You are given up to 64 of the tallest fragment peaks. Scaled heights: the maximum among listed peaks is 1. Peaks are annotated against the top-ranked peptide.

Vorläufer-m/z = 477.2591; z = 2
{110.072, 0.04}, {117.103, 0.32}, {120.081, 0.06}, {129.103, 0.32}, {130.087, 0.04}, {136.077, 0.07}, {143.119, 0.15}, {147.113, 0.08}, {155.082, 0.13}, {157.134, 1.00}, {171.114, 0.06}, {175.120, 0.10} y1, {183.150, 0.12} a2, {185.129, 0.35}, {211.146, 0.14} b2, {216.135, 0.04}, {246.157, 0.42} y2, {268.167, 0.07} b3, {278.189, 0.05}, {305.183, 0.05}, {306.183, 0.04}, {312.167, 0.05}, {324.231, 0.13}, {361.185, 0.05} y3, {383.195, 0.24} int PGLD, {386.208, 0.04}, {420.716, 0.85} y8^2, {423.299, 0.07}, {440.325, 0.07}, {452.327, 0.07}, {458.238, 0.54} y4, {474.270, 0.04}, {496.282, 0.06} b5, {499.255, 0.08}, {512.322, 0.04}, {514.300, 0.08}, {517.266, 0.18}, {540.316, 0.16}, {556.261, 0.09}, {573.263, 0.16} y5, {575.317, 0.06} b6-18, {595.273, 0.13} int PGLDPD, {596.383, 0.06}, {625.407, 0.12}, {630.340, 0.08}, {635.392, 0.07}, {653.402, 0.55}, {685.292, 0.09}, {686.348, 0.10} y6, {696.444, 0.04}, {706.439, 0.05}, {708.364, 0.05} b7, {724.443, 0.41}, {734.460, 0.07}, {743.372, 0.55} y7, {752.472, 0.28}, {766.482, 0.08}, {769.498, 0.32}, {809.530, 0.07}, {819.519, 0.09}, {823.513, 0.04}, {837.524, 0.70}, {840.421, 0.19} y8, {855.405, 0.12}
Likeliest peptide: LPGLDPDAR, very strong
Chemical formula: C41H68N12O14
Calculated monoisotopic mass: 952.4978 Da
Backbone bonds with an ion: 8 of 8
From protein: Phenylalanine--tRNA ligase alpha subunit (pheS, A0A4P6HMY0)
Residues: 51-59
Neutral mass: 952.504 Da

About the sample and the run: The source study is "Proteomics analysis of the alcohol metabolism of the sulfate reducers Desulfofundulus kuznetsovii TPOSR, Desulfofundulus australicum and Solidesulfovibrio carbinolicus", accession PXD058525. Label-free proteomics of sulfate-reducing bacteria grown on different alcohols as electron donors, with lactate as a non-alcohol control, to identify the alcohol dehydrogenases and aldehyde oxidoreductases used. Desulfofundulus kuznetsovii TPOSR was grown on methanol, ethanol, propanediols, butanol, pentanol and heptanol, with and without cobalt and vitamin B12. Desulfofundulus australicum and Solidesulfovibrio carbinolicus were grown on methanol, ethanol and lactate, in biological triplicates. Recorded for this sample: material: cells; genotype: wild type; treatment: electron donor: methanol; dose: 20 mM; medium: sulfate basal medium with cobalt and vitamin B12; time: mid-exponential phase. The sample was digested using trypsin. Measured on Orbitrap Exploris 480 (HCD).